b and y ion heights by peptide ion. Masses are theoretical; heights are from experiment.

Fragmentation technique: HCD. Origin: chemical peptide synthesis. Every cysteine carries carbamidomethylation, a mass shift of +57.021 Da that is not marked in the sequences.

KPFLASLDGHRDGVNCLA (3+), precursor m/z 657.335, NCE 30
203.139 / 19 y2
226.155 / 12 b2
363.170 / 5 y3
373.223 / 8 b3
486.307 / 9 b4
533.788 / 4 b10^2
669.352 / 8 b12^2
697.862 / 10 b13^2
742.849 / 5 y14^2
747.397 / 28 b14^2
757.461 / 3 b7
799.391 / 6 y15^2
804.418 / 100 b15^2
872.488 / 18 b8
872.925 / 10 y16^2
884.433 / 75 b16^2
904.431 / 6 y8
921.452 / 19 y17^2
940.975 / 5 b17^2
1098.511 / 4 y10

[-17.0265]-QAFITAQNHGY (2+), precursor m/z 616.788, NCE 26
330.145 / 12 b3
376.162 / 6 y3
395.678 / 4 y7^2
443.229 / 13 b4
452.220 / 8 y8^2
490.204 / 9 y4
525.754 / 3 y9^2
544.277 / 20 b5
618.263 / 14 y5
689.300 / 41 y6
790.348 / 100 y7
903.432 / 7 y8

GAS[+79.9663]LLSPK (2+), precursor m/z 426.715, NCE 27
129.066 / 33 b2
147.113 / 50 y1
244.166 / 77 y2
296.064 / 15 b3
331.198 / 96 y3
398.204 / 5 y7^2
444.282 / 100 y4
557.366 / 35 y5
609.264 / 3 b6
724.364 / 32 y6

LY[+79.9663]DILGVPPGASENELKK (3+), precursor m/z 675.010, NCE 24
147.113 / 2 y1
357.121 / 2 b2
472.148 / 5 b3
536.785 / 2 y10^2
585.312 / 100 y11^2
634.846 / 1 y12^2
663.357 / 8 y13^2
698.316 / 3 b5
719.899 / 7 y14^2
755.338 / 7 b6
833.954 / 2 y16^2
847.452 / 1 y7
854.406 / 16 b7
975.511 / 1 y9
1072.563 / 9 y10
1169.616 / 5 y11

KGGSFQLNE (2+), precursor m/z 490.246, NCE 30
148.060 / 43 y1
243.145 / 2 b3
262.103 / 45 y2
303.156 / 27 b6^2
330.177 / 6 b4
359.698 / 6 b7^2
375.187 / 5 y3
477.246 / 37 b5
605.304 / 100 b6
718.388 / 66 b7
832.431 / 24 b8

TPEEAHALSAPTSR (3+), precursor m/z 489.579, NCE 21
199.108 / 23 b2
230.629 / 34 y4^2
266.148 / 4 y5^2
328.150 / 4 b3
333.148 / 28 b6^2
363.199 / 2 y3
366.206 / 4 y7^2
368.667 / 70 b7^2
401.725 / 4 y8^2
425.209 / 70 b8^2
457.193 / 4 b4
460.251 / 83 y4
468.725 / 28 b9^2
470.254 / 4 y9^2
504.243 / 32 b10^2
505.773 / 15 y10^2
531.289 / 21 y5
570.294 / 15 y11^2
618.321 / 89 y6
634.815 / 100 y12^2
665.289 / 11 b6
683.341 / 60 y13^2
731.405 / 26 y7
736.326 / 15 b7
802.442 / 11 y8
849.410 / 4 b8
936.442 / 2 b9
1007.479 / 4 b10

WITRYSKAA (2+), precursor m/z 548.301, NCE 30
161.092 / 28 y2
289.187 / 7 y3
300.171 / 14 b2
376.219 / 2 y4
398.719 / 2 y7^2
455.261 / 5 y8^2
468.259 / 21 b7^2
503.777 / 100 b8^2
557.319 / 6 b4
695.383 / 2 y6
720.383 / 6 b5
796.431 / 60 y7
807.415 / 17 b6
909.515 / 20 y8
935.510 / 34 b7

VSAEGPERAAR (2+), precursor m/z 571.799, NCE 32
175.119 / 26 y1
187.108 / 9 b2
246.156 / 3 y2
258.145 / 2 b3
317.193 / 5 y3
350.198 / 3 y6^2
378.709 / 100 y7^2
387.187 / 3 b4
443.230 / 4 y8^2
444.209 / 2 b5
473.294 / 6 y4
478.749 / 7 y9^2
522.265 / 13 y10^2
670.304 / 2 b7
756.411 / 4 y7
826.405 / 2 b8
885.454 / 2 y8
897.442 / 2 b9
956.491 / 2 y9
968.480 / 20 b10

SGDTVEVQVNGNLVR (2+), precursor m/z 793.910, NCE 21
175.119 / 22 y1
361.135 / 14 b4
387.271 / 15 y3
460.204 / 29 b5
558.336 / 20 y5
589.246 / 41 b6
672.379 / 45 y6
688.315 / 42 b7
771.447 / 42 y7
899.506 / 81 y8
915.442 / 23 b9
998.574 / 61 y9
1127.617 / 100 y10
1226.685 / 20 y11

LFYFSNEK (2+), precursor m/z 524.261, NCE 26
261.160 / 30 b2
390.198 / 2 y3
394.185 / 4 y6^2
424.223 / 3 b3
467.719 / 2 y7^2
477.230 / 12 y4
624.299 / 25 y5
787.362 / 100 y6
934.430 / 19 y7

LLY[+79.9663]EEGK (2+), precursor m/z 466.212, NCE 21
147.113 / 2 y1
204.134 / 11 y2
227.175 / 26 b2
333.177 / 3 y3
409.670 / 10 y6^2
462.219 / 5 y4
470.205 / 5 b3
599.248 / 3 b4
705.249 / 100 y5
728.290 / 7 b5
818.333 / 34 y6